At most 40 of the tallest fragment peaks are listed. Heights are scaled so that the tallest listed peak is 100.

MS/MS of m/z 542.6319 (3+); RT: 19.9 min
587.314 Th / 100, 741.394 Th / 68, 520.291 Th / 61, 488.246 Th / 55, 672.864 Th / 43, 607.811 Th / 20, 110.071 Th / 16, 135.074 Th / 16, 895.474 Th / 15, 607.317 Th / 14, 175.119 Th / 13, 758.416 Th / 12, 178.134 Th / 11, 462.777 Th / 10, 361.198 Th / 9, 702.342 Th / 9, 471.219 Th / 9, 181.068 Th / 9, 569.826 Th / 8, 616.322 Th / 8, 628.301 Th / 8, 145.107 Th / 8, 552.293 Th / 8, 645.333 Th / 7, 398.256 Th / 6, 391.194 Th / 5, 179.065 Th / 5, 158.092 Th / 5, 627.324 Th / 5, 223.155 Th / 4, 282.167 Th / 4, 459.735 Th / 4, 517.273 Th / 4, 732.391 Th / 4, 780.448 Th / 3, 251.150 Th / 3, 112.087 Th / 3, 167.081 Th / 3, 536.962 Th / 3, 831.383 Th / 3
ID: (itraq4)-HIQK(itraq4)EDVPSER
Confidence: 99%
PTMs: an iTRAQ 4-plex tag on the N-terminus and an iTRAQ 4-plex tag on K4; Chemical formula: C64[13C]6H116N20[15N]2O22; Mass error: -2.3 ppm; Share of listed intensity explained: 68%; Backbone bonds with an ion: 9 of 10; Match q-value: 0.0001; Organism: Bos taurus; Order not shown by the fragments: S9-E10
Marked peaks: imm. H = 110.071; imm. R-NH3 = 112.087; y1-NH3+ = 158.092; y1+ = 175.119; b1+ = 282.167; y3+ = 391.194; b4++ = 398.256; b5++ = 462.777; y4-NH3+ = 471.219; y4+ = 488.246; internal K(itraq4)ED = 517.273; b6++ = 520.291; y8++ = 552.293; b7++ = 569.826; y5+ = 587.314; y9-H2O++ = 607.317; y9-NH3++ = 607.811; y9++ = 616.322; internal QK(itraq4)ED = 645.333; y10++ = 672.864; y6+ = 702.342; y7+ = 831.383

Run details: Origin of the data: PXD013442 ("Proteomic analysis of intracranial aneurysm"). Source organism: Homo sapiens. Experimental condition: material: brain vessel tissue; groups in itraq mix: control and three intracranial aneurysm subgroups (pooled). Proteolytic enzyme: trypsin. The spectra come from LTQ Orbitrap, and fragmentation was by HCD.